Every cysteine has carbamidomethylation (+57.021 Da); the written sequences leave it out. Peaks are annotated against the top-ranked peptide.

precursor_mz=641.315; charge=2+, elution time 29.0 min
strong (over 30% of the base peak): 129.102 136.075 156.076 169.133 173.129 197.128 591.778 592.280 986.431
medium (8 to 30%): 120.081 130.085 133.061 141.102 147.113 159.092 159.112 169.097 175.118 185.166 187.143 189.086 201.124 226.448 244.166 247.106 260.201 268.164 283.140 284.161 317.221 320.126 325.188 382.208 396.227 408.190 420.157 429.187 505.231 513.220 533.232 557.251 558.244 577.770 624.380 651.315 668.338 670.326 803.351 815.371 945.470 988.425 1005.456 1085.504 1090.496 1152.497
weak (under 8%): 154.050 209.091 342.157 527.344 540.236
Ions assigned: y1 +H 156.076; y2 +W 342.157; y3 +S 429.187; y4 +Q 557.251; y5 +I 670.326; y8 +SND 986.431; y9 +V 1085.504; y10(2+) +P 591.778; b2 +VP 197.128; a2 169.133; int(PVS) 284.161; immonium W 159.092; y10(2+)+i 592.280
Proposed peptide: VPVSNDIQSWH (0.99)
Mods: none | Calculated mass: 1280.6149 Da | Matched intensity: 40% | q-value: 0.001 | Measured neutral mass: 1280.615 Da | Order not shown by the fragments: S4-D6

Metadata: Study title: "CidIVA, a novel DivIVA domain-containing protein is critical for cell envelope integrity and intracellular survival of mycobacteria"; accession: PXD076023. The study examines the function of DivIVA-domain proteins of Mycobacterium smegmatis, here the interaction partners of Msm5083 in lipid biogenesis. Anti-FLAG immunoprecipitates from a strain expressing 3XFLAG-tagged Msm5083 and from a control strain carrying the empty 3XFLAG vector, both grown 12 h, were compared in four biological replicates each. The proteins were cleaved with trypsin. The peptide ions were fragmented by HCD; the mass spectrometer was orbitrap.